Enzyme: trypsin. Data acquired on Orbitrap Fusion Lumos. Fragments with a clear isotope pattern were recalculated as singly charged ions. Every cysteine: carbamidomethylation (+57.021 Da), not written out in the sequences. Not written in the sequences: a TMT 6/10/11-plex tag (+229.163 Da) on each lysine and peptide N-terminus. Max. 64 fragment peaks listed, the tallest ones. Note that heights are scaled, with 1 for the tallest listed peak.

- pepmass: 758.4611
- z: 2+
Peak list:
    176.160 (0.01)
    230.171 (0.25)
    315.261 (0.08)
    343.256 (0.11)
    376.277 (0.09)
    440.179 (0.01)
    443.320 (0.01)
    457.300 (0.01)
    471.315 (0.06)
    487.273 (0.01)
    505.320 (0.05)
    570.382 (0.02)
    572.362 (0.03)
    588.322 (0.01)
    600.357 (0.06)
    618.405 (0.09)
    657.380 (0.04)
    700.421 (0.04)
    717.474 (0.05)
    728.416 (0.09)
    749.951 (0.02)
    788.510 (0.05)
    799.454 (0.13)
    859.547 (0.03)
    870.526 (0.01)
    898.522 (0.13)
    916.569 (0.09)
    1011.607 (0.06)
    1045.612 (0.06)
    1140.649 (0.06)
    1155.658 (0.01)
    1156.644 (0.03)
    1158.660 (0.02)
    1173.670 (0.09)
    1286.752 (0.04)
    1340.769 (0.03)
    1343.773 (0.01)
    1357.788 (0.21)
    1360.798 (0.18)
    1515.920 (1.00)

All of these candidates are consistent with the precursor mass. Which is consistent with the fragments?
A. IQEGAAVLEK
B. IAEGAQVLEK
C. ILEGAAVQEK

A; IQEGAAVLEK. Ion matches (b and y): 18 for A, 12 for B and 6 for C.

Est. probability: 99%
Fragment ions: 230.171 is cleaved tag; 315.261 is a_1; 343.256 is b_1; 376.277 is y_1; 443.320 is a_2; 471.315 is b_2; 505.320 is y_2; 572.362 is a_3; 600.357 is b_3; 618.405 is y_3; 657.380 is b_4; 700.421 is a_5; 717.474 is y_4; 728.416 is b_5; 749.951 is p-NH3²⁺; 788.510 is y_5; 799.454 is b_6; 859.547 is y_6; 870.526 is a_7; 898.522 is b_7; 916.569 is y_7; 1011.607 is b_8; 1045.612 is y_8; 1140.649 is b_9; 1155.658 is y_9-H2O; 1156.644 is y_9-NH3; 1173.670 is y_9; 1515.920 is p